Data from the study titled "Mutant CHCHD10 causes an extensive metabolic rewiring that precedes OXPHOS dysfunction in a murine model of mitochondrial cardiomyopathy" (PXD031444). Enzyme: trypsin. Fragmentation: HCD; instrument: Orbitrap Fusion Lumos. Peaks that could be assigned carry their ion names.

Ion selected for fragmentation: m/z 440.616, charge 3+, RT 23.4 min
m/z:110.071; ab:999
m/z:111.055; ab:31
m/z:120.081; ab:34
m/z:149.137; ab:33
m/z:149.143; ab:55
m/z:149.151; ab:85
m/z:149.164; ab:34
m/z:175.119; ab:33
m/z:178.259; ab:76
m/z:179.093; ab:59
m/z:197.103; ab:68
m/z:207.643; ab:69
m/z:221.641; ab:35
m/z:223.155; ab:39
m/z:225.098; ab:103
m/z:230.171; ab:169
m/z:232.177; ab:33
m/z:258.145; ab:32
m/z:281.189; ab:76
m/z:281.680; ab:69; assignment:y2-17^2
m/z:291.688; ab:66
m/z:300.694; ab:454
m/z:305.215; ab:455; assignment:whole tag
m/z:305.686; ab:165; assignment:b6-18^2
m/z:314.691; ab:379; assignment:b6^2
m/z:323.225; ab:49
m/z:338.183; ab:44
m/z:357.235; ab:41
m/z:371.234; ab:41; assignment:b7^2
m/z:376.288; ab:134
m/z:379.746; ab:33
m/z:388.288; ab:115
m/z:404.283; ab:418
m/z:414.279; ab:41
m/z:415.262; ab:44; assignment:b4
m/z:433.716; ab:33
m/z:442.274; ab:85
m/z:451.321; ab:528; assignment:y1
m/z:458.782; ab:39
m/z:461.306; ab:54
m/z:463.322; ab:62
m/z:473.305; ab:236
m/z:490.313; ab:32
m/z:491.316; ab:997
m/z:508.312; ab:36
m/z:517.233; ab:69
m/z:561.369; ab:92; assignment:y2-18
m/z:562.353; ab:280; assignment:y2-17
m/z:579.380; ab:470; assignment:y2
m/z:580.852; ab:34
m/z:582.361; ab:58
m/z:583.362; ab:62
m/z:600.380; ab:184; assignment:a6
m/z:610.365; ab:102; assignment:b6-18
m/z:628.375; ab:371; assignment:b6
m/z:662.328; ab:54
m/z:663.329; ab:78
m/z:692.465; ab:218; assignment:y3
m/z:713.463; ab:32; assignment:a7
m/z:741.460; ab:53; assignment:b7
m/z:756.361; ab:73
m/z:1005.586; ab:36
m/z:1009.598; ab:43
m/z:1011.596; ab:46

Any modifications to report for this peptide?
Yes, specifically a TMTpro tag on K9.

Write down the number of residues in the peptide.
9 residues long.

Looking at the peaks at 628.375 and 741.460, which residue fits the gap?
For a gap of 113.085, the match is leucine or isoleucine (L/I), with residue mass 113.084.

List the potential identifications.
LTVTRGLQK[TMTpro] (high)

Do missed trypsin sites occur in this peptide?
The enzyme failed to cut after R5, giving a count of 1.